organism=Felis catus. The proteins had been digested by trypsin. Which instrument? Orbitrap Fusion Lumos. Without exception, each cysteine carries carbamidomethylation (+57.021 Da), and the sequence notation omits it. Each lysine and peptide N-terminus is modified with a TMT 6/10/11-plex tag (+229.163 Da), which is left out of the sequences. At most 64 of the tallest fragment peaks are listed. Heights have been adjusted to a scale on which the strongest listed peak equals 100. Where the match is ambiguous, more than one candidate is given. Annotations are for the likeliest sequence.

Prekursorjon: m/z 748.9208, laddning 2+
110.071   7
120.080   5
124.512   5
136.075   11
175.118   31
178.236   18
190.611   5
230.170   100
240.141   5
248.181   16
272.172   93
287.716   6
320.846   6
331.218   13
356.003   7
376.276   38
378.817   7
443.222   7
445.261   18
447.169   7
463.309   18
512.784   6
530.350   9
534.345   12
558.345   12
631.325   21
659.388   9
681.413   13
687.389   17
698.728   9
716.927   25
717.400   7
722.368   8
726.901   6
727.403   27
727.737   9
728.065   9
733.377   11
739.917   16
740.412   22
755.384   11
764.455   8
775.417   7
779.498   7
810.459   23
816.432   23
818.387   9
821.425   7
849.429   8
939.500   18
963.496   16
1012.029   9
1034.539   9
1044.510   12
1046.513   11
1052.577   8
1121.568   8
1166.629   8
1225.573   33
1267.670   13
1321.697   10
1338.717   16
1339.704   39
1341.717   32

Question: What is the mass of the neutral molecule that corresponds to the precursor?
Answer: Neutral mass = 2 × (m/z − 1.00728) = 1495.827 Da.

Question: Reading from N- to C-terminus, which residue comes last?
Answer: K = lysine.

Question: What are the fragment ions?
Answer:
* 376.276 = y1
* 463.309 = y2
* 534.345 = y3
* 681.413 = y4
* 810.459 = y5
* 939.500 = y6
* 1052.577 = y7
* 1166.629 = y8
* 331.218 = b1
* 445.261 = b2
* 558.345 = b3
* 687.389 = b4
* 816.432 = b5
* 963.496 = b6
* 1034.539 = b7
* 1121.568 = b8
* 530.350 = a3
* 739.917 = prec-H2O^2
* 740.412 = prec-NH3^2
* 120.080 = imm F
* 230.170 = intact tag

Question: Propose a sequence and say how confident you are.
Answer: {"TNLEEFASK": 0.99}

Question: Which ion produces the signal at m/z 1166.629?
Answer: You are looking at y8 at m/z 1166.629, which corresponds to the last 8 residues (NLEEFASK), charge 1+.

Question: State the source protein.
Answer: Vacuolar-sorting protein SNF8 (SNF8, A0ABI7ZM24), residues 45 to 53.

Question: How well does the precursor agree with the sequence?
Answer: theoretical_mz=748.9217; error=-1.2 ppm.